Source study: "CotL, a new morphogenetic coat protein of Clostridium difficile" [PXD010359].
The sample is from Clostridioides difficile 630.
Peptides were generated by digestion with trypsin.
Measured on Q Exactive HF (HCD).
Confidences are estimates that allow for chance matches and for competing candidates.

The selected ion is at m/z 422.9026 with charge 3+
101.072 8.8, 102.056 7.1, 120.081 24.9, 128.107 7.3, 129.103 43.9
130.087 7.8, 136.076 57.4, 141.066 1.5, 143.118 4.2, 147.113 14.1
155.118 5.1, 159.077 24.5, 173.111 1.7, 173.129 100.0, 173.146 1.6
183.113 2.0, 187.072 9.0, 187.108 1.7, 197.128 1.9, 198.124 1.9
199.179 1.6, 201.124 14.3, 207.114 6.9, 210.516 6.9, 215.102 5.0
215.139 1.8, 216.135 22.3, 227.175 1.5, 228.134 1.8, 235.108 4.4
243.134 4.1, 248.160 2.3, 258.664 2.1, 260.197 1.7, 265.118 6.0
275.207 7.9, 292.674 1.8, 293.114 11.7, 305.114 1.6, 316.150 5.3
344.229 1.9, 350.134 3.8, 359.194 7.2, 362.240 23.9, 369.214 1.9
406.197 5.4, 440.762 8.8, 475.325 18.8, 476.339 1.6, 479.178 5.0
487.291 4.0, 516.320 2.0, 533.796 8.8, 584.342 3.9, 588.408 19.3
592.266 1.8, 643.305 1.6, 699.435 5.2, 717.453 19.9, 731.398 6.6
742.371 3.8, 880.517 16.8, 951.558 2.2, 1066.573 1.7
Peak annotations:
mz,ion
173.129,a2
136.076,imm(Y)
129.103,y1-H2O
159.077,int(DA-CO)
362.240,y3
216.135,int(SK)
717.453,y6
588.408,y5
475.325,y4
880.517,y7
201.124,b2
147.113,y1
293.114,int(YE)
187.072,int(DA)
440.762,y7^2+
533.796,y9^2+
275.207,y2
130.087,y1-NH3
102.056,imm(E)
207.114,int(AY-CO)
265.118,int(YE-CO)
406.197,int(YEL)
316.150,b3
699.435,y6-H2O
215.102,int(VD)
479.178,int(DAYE)
235.108,int(AY)
243.134,int(EL)
350.134,int(DAY)
951.558,y8
183.113,b2-H2O
344.229,y3-H2O
198.124,int(SK-H2O)
215.139,int(EL-CO)
187.108,int(VD-CO)
1066.573,y9
173.111,y3-NH3^2+
199.179,int(LI-CO)
227.175,int(LI)
Candidate peptides:
* TVDAYELISKK (prob. 99%)
Elemental formula: C57H95N13O19; Backbone bonds with an ion: 9 of 10; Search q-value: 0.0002; From protein: 4-hydroxy-3-methylbut-2-en-1-yl diphosphate synthase (flavodoxin) (ispG, Q185R7); Organism: Clostridioides difficile; Precursor neutral mass: 1265.686 Da; Order not fixed by the main ion series: T1-V2